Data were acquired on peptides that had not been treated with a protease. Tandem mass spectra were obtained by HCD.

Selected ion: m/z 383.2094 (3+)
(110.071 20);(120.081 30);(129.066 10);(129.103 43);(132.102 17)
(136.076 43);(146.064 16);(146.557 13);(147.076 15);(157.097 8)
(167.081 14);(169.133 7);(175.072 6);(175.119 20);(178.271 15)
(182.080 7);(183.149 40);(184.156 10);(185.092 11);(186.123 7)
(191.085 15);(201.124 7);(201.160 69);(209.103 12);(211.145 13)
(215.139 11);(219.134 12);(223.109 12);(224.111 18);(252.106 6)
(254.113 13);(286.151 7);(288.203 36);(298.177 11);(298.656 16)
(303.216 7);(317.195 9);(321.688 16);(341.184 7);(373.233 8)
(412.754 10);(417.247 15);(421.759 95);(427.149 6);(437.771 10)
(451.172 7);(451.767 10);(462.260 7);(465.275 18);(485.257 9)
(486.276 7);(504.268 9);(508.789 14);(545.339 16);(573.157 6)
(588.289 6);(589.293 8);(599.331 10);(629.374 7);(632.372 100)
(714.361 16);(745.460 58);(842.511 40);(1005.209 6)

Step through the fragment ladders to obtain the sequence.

The uncharged mass of the precursor at m/z 383.2094 (3+) is 1146.606 Da.

Beginning at water plus a proton (19.018), read the y ions from the C-terminus:
y1 175.119: +156.101 = R
y2 288.203: +113.084 = L/I
y3 417.247: +129.044 = E
y4 545.339: +128.092 = K
y5 632.372: +87.033 = S
y6 745.460: +113.088 = L/I
y7 842.511: +97.051 = P
Interval from the last y ion to the full peptide (MH+): 305.10 = a gap that this step does not resolve

These steps get as far as {305.10}PLSKELR, leaving the gaps open. L = Leu or Ile.

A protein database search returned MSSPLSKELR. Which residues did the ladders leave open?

305.10 Da is MSS, whose residues add up to 305.105.
The peptide's calculated mass is 1146.607 Da.

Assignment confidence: high
Fragment matches:
- 147.076: int. SS-CO
- 157.097: int. SP-CO
- 167.081: int. SP-H2O
- 175.072: int. SS
- 175.119: y1
- 183.149: int. PL-CO
- 185.092: int. SP
- 191.085: a2
- 201.124: int. LS
- 211.145: int. PL
- 288.203: y2
- 298.177: int. SPL
- 373.233: y6 2+
- 412.754: y7-H2O 2+
- 417.247: y3
- 421.759: y7 2+
- 465.275: y8 2+
- 508.789: y9 2+
- 545.339: y4
- 632.372: y5
- 745.460: y6
- 842.511: y7